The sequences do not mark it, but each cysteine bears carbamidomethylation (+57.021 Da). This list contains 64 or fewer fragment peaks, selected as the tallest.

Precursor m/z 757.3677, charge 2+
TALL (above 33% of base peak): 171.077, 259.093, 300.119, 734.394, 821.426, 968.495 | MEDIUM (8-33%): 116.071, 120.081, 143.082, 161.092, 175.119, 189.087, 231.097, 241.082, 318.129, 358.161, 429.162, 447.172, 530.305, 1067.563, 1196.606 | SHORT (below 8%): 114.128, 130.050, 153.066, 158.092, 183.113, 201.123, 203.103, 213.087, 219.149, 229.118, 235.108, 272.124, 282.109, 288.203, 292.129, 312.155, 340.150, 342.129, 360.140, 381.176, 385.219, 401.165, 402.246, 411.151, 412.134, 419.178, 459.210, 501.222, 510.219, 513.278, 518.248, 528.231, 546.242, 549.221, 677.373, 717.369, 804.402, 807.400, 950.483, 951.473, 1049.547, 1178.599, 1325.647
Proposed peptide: STEEVFSGFQNLR (99%)
Theoretical neutral mass: 1512.7209 Da; Intensity explained: 90%; Bond coverage: 11 of 12; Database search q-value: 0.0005; Source protein: Prefoldin subunit 2 (LOC126912952, A0A2H1VM24); Precursor neutral mass: 1512.721 Da; Order not shown by the fragments: S1-T2
Fragment matches: 120.081 = Imm-F, 158.092 = y1-NH3, 161.092 = a2, 171.077 = b2-H2O, 175.119 = y1, 189.087 = b2, 201.123 = int EV-CO, 203.103 = int TE-CO, 213.087 = int TE-H2O, 229.118 = int EV, 231.097 = int TE, 235.108 = int FS, 241.082 = int EE-H2O, 259.093 = int EE, 288.203 = y2, 292.129 = int FSG, 300.119 = b3-H2O, 318.129 = b3, 340.150 = int EEV-H2O, 342.129 = int TEE-H2O, 358.161 = int EEV, 360.140 = int TEE, 385.219 = y3-NH3, 402.246 = y3, 419.178 = a4, 429.162 = b4-H2O, 447.172 = b4, 459.210 = int TEEV, 513.278 = y4-NH3, 518.248 = a5, 528.231 = b5-H2O, 530.305 = y4, 546.242 = b5, 677.373 = y5, 717.369 = y6-NH3, 734.394 = y6, 804.402 = y7-NH3, 821.426 = y7, 950.483 = y8-H2O, 951.473 = y8-NH3, 968.495 = y8, 1049.547 = y9-H2O, 1067.563 = y9, 1178.599 = y10-H2O, 1196.606 = y10, 1325.647 = y11

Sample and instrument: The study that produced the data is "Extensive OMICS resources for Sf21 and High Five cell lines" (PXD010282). The study's record names Spodoptera frugiperda and Trichoplusia ni. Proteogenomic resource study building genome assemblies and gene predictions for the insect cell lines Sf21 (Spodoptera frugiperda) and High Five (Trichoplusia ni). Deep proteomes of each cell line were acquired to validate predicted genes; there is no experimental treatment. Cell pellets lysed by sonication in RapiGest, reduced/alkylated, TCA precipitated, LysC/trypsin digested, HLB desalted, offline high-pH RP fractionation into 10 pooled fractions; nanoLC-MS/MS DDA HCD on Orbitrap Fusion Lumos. Recorded for this sample: strain: Sf21; material: cells; extract: tryptic peptides, high pH reversed-phase prefractionated; method: MaxQuant Andromeda peak list, HCD FTMS. Enzyme used for proteolysis: trypsin. Fragment peaks have been charge-reduced to 1+ wherever their charge could be determined.